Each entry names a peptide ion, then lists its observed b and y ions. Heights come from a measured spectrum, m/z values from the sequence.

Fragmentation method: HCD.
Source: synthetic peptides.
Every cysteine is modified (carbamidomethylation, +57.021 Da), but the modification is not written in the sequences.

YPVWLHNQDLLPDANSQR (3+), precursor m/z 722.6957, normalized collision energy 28
(175.119, 1) (y1+) / (261.123, 5) (b2+) / (360.192, 2) (b3+) / (390.210, 1) (y3+)
(394.188, 46) (y7++) / (450.730, 4) (y8++) / (504.252, 3) (y4+) / (519.761, 2) (b8++)
(546.271, 1) (b4+) / (575.290, 15) (y5+) / (577.275, 43) (b9++) / (633.817, 20) (b10++)
(659.355, 1) (b5+) / (690.317, 10) (y6+) / (754.366, 2) (y13++) / (787.369, 100) (y7+)
(796.414, 3) (b6+) / (810.908, 1) (y14++) / (900.453, 8) (y8+) / (903.948, 2) (y15++)
(910.457, 1) (b7+) / (953.482, 4) (y16++) / (1002.008, 2) (y17++) / (1013.537, 2) (y9+)
(1128.564, 2) (y10+) / (1153.542, 5) (b9+) / (1266.627, 8) (b10+) / (1379.711, 7) (b11+)

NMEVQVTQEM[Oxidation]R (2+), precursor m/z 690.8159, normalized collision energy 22
(175.119, 6) (y1+) / (246.091, 65) (b2+) / (322.154, 9) (y2+) / (375.133, 73) (b3+)
(451.197, 18) (y3+) / (454.219, 4) (y7++) / (474.202, 51) (b4+) / (503.753, 4) (y8++)
(568.274, 9) (y9++) / (579.255, 25) (y4+) / (602.260, 22) (b5+) / (633.794, 8) (y10++)
(680.303, 86) (y5+) / (701.329, 34) (b6+) / (779.372, 53) (y6+) / (802.376, 9) (b7+)
(907.430, 100) (y7+) / (930.435, 5) (b8+) / (1006.499, 56) (y8+) / (1059.478, 4) (b9+)
(1135.541, 38) (y9+) / (1206.513, 3) (b10+)

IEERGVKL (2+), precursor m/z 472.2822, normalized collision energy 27
(132.102, 16) (y1+) / (243.134, 26) (b2+) / (260.197, 24) (y2+) / (351.219, 24) (y6++)
(406.735, 56) (b7++) / (415.740, 85) (y7++) / (528.278, 4) (b4+) / (572.388, 5) (y5+)
(585.299, 6) (b5+) / (684.367, 100) (b6+) / (701.430, 35) (y6+) / (812.462, 34) (b7+)
(830.473, 59) (y7+)

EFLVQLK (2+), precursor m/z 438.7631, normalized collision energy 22
(147.113, 12) (y1+) / (244.166, 1) (y4++) / (260.197, 28) (y2+) / (277.118, 14) (b2+)
(300.708, 46) (y5++) / (374.242, 5) (y6++) / (388.255, 100) (y3+) / (390.202, 2) (b3+)
(487.324, 96) (y4+) / (600.408, 58) (y5+) / (747.476, 2) (y6+)

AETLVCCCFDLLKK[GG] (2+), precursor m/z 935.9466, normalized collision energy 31
(201.087, 41) (b2+) / (261.156, 48) (y1+) / (302.135, 100) (b3+) / (389.251, 90) (y2+)
(415.219, 51) (b4+) / (502.335, 39) (y3+) / (514.287, 19) (b5+) / (615.419, 25) (y4+)
(674.318, 4) (b6+) / (679.307, 17) (y9++) / (728.841, 9) (y10++) / (730.446, 18) (y5+)
(785.383, 4) (y11++) / (835.907, 7) (y12++) / (877.514, 15) (y6+) / (1037.545, 25) (y7+)
(1197.575, 36) (y8+) / (1256.474, 4) (b10+) / (1357.606, 87) (y9+) / (1456.675, 34) (y10+)
(1569.759, 5) (y11+)

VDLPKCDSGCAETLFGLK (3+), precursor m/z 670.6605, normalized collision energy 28
(147.113, 8) (y1+) / (215.103, 39) (b2+) / (260.197, 3) (y2+) / (317.218, 20) (y3+)
(328.187, 19) (b3+) / (439.753, 2) (y8++) / (458.216, 3) (b8++) / (464.287, 20) (y4+)
(486.726, 3) (b9++) / (519.768, 8) (y9++) / (548.279, 1) (y10++) / (566.742, 6) (b10++)
(577.371, 12) (y5+) / (602.260, 4) (b11++) / (678.419, 39) (y6+) / (717.305, 2) (b13++)
(729.324, 3) (y13++) / (793.371, 9) (y14++) / (807.461, 46) (y7+) / (828.392, 6) (b7+)
(841.897, 100) (y15++) / (878.498, 55) (y8+) / (898.440, 29) (y16++) / (915.424, 5) (b8+)
(955.953, 19) (y17++) / (972.445, 12) (b9+) / (1038.529, 10) (y9+) / (1095.550, 7) (y10+)
(1132.476, 3) (b10+) / (1182.582, 3) (y11+) / (1203.513, 1) (b11+) / (1297.609, 1) (y12+)
(1457.640, 3) (y13+)

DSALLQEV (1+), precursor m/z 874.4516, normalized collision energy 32
(118.086, 18) (y1+) / (203.066, 4) (b2+) / (247.129, 3) (y2+) / (274.103, 97) (b3+)
(375.187, 13) (y3+) / (387.187, 100) (b4+) / (488.271, 4) (y4+) / (500.271, 24) (b5+)
(628.330, 5) (b6+) / (757.373, 6) (b7+)

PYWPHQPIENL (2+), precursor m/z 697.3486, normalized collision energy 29
(132.102, 11) (y1+) / (246.145, 32) (y2+) / (261.123, 100) (b2+) / (375.187, 11) (y3+)
(405.190, 25) (b6++) / (447.203, 41) (b3+) / (453.716, 16) (b7++) / (510.259, 28) (b8++)
(544.255, 6) (b4+) / (574.780, 39) (b9++) / (585.324, 67) (y5+) / (631.801, 32) (b10++)
(648.822, 1) (y10++) / (681.314, 20) (b5+) / (713.383, 13) (y6+) / (809.373, 93) (b6+)
(850.442, 24) (y7+) / (906.426, 6) (b7+) / (947.495, 68) (y8+) / (1019.510, 36) (b8+)
(1133.574, 46) (y9+) / (1148.552, 43) (b9+) / (1262.595, 11) (b10+) / (1296.637, 16) (y10+)

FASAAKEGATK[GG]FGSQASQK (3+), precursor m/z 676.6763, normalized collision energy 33
(147.113, 30) (y1+) / (219.113, 62) (b2+) / (275.171, 11) (y2+) / (306.145, 13) (b3+)
(362.203, 28) (y3+) / (433.241, 17) (y4+) / (547.783, 17) (y9++) / (648.331, 23) (y6+)
(705.353, 99) (y7+) / (790.905, 23) (y14++) / (826.424, 22) (y15++) / (833.415, 13) (b9+)
(852.421, 100) (y8+) / (861.942, 15) (y16++) / (905.458, 61) (y17++) / (934.463, 11) (b10+)
(940.977, 18) (y18++) / (1195.607, 15) (y10+) / (1323.665, 14) (y12+) / (1452.708, 16) (y13+)

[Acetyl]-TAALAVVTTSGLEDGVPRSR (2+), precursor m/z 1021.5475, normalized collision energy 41
(175.119, 5) (y1+) / (215.103, 16) (b2+) / (262.151, 3) (y2+) / (286.140, 100) (b3+)
(399.224, 72) (b4+) / (470.261, 42) (b5+) / (515.305, 21) (y4+) / (543.289, 1) (y10++)
(569.329, 8) (b6+) / (586.805, 1) (y11++) / (637.328, 1) (y12++) / (668.398, 1) (b7+)
(671.395, 26) (y6+) / (737.386, 1) (y14++) / (786.422, 3) (y7+) / (822.439, 2) (y16++)
(1172.602, 1) (y11+) / (1273.650, 1) (y12+) / (1374.697, 1) (y13+) / (1473.766, 1) (y14+)

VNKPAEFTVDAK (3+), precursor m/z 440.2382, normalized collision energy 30
(147.113, 29) (y1+) / (214.119, 12) (b2+) / (218.150, 100) (y2+) / (320.177, 4) (b6++)
(333.177, 46) (y3+) / (432.245, 39) (y4+) / (440.724, 28) (y8++) / (489.251, 30) (y9++)
(533.293, 65) (y5+) / (553.298, 20) (y10++) / (610.320, 19) (y11++) / (639.346, 16) (b6+)
(680.361, 37) (y6+) / (786.414, 8) (b7+) / (809.404, 16) (y7+) / (880.441, 15) (y8+)
(977.494, 96) (y9+)

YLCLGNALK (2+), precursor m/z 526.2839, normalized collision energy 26
(147.113, 8) (y1+) / (260.197, 4) (y2+) / (277.155, 27) (b2+) / (331.234, 2) (y3+)
(388.210, 19) (y7++) / (437.185, 18) (b3+) / (444.752, 7) (y8++) / (502.298, 28) (y5+)
(550.269, 1) (b4+) / (615.382, 28) (y6+) / (775.413, 100) (y7+) / (888.497, 10) (y8+)

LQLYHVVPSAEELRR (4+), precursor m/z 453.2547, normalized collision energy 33
(175.119, 15) (y1+) / (222.656, 8) (y3++) / (242.150, 17) (b2+) / (287.177, 5) (y4++)
(319.842, 4) (y8+++) / (328.182, 6) (b5++) / (355.234, 2) (b3+) / (377.716, 2) (b6++)
(387.217, 4) (y6++) / (430.733, 10) (y7++) / (431.574, 49) (y11+++) / (444.304, 2) (y3+)
(479.259, 100) (y8++) / (485.928, 10) (y12+++) / (523.623, 6) (y13+++) / (528.793, 50) (y9++)
(566.309, 2) (y14+++) / (573.347, 2) (y4+) / (578.328, 50) (y10++) / (646.857, 24) (y11++)
(655.356, 7) (b5+) / (728.389, 11) (y12++) / (754.425, 3) (b6+) / (860.458, 2) (y7+)
(957.511, 5) (y8+)

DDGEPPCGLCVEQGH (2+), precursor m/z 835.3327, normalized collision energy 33
(156.077, 51) (y1+) / (213.098, 15) (y2+) / (231.061, 13) (b2+) / (288.083, 12) (b3+)
(341.157, 5) (y3+) / (417.125, 2) (b4+) / (470.199, 4) (y4+) / (530.221, 3) (y9++)
(569.268, 3) (y5+) / (578.747, 18) (y10++) / (627.274, 100) (y11++) / (729.298, 5) (y6+)
(842.383, 2) (y7+) / (899.404, 8) (y8+) / (1059.435, 5) (y9+) / (1156.487, 9) (y10+)
(1253.540, 10) (y11+)